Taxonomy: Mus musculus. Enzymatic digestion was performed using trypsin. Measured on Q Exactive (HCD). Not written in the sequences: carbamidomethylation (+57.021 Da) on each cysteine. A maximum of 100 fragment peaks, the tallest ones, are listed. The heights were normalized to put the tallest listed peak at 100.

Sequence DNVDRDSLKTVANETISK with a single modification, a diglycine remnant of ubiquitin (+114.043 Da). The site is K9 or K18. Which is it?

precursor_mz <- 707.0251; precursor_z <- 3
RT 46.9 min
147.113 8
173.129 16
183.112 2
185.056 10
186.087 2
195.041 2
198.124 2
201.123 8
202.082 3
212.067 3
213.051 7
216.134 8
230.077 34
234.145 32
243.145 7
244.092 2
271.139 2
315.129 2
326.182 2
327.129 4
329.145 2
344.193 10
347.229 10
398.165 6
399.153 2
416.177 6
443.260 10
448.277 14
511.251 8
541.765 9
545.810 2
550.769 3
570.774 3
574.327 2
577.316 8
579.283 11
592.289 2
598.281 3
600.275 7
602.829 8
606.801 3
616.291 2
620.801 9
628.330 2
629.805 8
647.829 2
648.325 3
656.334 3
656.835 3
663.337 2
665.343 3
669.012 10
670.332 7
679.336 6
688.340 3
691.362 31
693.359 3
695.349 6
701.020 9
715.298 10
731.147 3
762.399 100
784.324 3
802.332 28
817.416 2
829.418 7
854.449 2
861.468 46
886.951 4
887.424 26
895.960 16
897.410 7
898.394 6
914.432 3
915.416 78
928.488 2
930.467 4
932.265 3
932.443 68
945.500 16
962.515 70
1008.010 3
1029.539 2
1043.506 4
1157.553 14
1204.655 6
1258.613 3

K9, not K18, is consistent with y7 at 762.399, y8 at 861.468 and y9 at 962.515. Position of the modification: K9. Written out: DNVDRDSLK(gg)TVANETISK.

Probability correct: 99%
Marked peaks:
mz,ion
147.113,y1
234.145,y2
347.229,y3
448.277,y4
577.316,y5
691.362,y6
762.399,y7
861.468,y8
962.515,y9
1204.655,y10
602.829,y10(2+)
895.960,y15(2+)
945.500,y16(2+)
230.077,b2
329.145,b3
600.275,b5
715.298,b6
802.332,b7
915.416,b8
1157.553,b9
579.283,b9(2+)
1258.613,b10
629.805,b10(2+)
679.336,b11(2+)
216.134,y2-18
212.067,b2-18
213.051,b2-17
784.324,b7-18
897.410,b8-18
898.394,b8-17
620.801,b10-18(2+)
670.332,b11-18(2+)
202.082,a2
887.424,a8
701.020,precursor-18(3+)
173.129,SL-28 internal
183.112,SL-18 internal
186.087,AN internal
201.123,SL internal
244.092,NE internal
315.129,ANE internal
326.182,K(gg)T-18 internal
344.193,K(gg)T internal
416.177,ANET internal
443.260,SLK(gg) internal